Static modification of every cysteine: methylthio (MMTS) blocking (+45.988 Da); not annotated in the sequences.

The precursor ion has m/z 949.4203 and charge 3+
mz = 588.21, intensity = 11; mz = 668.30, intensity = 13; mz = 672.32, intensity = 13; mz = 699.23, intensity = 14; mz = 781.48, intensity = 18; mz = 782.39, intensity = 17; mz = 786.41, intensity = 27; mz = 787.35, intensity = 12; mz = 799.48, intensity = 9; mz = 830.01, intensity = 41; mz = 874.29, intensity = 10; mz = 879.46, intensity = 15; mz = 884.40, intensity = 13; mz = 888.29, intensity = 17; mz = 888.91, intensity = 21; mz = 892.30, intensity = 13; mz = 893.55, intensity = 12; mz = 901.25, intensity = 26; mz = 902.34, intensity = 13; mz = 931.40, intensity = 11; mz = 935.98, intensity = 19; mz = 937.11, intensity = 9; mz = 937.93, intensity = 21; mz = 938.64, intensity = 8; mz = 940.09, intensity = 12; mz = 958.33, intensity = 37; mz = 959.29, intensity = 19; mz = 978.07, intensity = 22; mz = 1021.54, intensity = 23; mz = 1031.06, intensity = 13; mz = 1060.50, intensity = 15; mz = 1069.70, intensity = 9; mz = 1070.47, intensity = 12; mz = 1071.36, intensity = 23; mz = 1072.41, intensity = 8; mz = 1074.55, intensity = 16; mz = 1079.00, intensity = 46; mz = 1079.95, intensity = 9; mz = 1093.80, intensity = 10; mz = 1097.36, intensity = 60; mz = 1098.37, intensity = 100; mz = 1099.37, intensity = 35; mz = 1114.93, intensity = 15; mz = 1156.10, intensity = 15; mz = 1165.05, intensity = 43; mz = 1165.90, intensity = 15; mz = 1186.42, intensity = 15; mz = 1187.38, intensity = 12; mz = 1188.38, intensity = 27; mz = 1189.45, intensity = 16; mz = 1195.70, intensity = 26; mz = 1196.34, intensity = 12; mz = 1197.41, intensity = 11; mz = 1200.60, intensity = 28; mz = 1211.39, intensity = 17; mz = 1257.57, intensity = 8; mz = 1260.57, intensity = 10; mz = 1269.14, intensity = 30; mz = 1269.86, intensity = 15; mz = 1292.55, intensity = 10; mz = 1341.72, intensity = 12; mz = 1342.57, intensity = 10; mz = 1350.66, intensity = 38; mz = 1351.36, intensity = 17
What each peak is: y5 = 699.23, y13^2+ = 781.48, y14^2+ = 830.01, b9-H2O = 874.29, b17^2+ = 888.29, b9 = 892.30, y7 = 901.25, y7 isotope = 902.34, b18-H2O^2+ = 935.98, y8 = 958.33, y8 isotope = 959.29, y17^2+ = 978.07, y18^2+ = 1021.54, b20^2+ = 1031.06, y9 = 1071.36, y9 isotope = 1072.41, b21^2+ = 1074.55, y19^2+ = 1079.00, y21^2+ = 1165.05, y10 = 1186.42, y10 isotope = 1187.38, b12 = 1188.38, b12 isotope = 1189.45, y22^2+ = 1200.60, b24^2+ = 1269.14, y24^2+ = 1292.55, b25^2+ = 1350.66
Sequences that fit: {"CLALATADSPAKPEDMDLGDSNQFYK": "strong"}
PTMs: only the fixed ones
Calculated monoisotopic mass: 2845.2609 Da
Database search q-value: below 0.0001
Observed mass: 2845.239 Da
Order not shown by the fragments: C1-L2, A3-L4, T6-A7, P10-K12, E14-M16, N22-F24

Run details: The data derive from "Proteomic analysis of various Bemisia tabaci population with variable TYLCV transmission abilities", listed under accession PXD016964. This sample is of Bemisia tabaci origin. Adults ground in liquid nitrogen, TCA-acetone precipitation, urea solubilisation, DTT reduction, MMTS blocking, trypsin digestion, SPE desalting; nanoLC C18 on LTQ Orbitrap Velos, top-10 DDA, triplicate injections with blanks. Conditions of this sample: material: whole adult insects; medium: cotton seedlings. Enzyme: trypsin. Spectrometer: LTQ Orbitrap Velos. Expect fragment mass errors of up to 0.5 m/z.